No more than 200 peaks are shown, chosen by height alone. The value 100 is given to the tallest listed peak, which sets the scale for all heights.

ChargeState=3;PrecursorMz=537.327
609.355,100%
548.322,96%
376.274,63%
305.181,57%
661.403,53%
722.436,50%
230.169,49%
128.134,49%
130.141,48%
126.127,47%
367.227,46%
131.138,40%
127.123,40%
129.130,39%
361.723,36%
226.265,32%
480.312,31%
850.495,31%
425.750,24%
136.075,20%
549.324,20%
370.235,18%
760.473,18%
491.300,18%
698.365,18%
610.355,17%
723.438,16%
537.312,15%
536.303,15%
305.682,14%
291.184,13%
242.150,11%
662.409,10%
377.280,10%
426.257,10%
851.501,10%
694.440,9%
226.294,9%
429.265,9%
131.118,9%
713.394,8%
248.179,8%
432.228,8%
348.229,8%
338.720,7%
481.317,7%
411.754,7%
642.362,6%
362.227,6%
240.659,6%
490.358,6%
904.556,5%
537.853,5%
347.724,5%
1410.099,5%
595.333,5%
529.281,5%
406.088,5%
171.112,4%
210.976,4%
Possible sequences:
1. (tmt)-HIEIQVLGDK(tmt) (confidence 99%)
PTMs: a TMT 6/10/11-plex tag on the N-terminus and a TMT 6/10/11-plex tag on K10
Molecular formula: C67[13C]8H126N16[15N]2O20
Backbone bonds with an ion: 9 of 9
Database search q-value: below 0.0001
Observed mass: 1608.959 Da
Order not fixed by the main ion series: none
Assigned peaks: 126.127 is reporter, 127.123 is reporter, 128.134 is reporter, 129.130 is reporter, 130.141 is reporter, 131.138 is reporter, 171.112 is internal LG, 230.169 is tag ion, 240.659 is b2++, 242.150 is internal IQ, 305.181 is b3++, 305.682 is b3++ iso1, 361.723 is b4++, 362.227 is b4++ iso1, 367.227 is b1, 376.274 is y1, 377.280 is y1 iso1, 425.750 is b5++, 480.312 is b2, 481.317 is b2 iso1, 491.300 is y2, 548.322 is y3, 549.324 is y3 iso1, 609.355 is b3, 610.355 is b3 iso1, 661.403 is y4, 662.409 is y4 iso1, 694.440 is a4, 722.436 is b4, 723.438 is b4 iso1, 760.473 is y5, 850.495 is b5, 851.501 is b5 iso1

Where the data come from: Source organism: Homo sapiens. The sample: strain: SaOS-2; material: osteosarcoma cells; tmt mix: MST4 overexpression and empty vector control, three replicates each. Digest: trypsin. MS instrument: Orbitrap Fusion | fragmentation: HCD.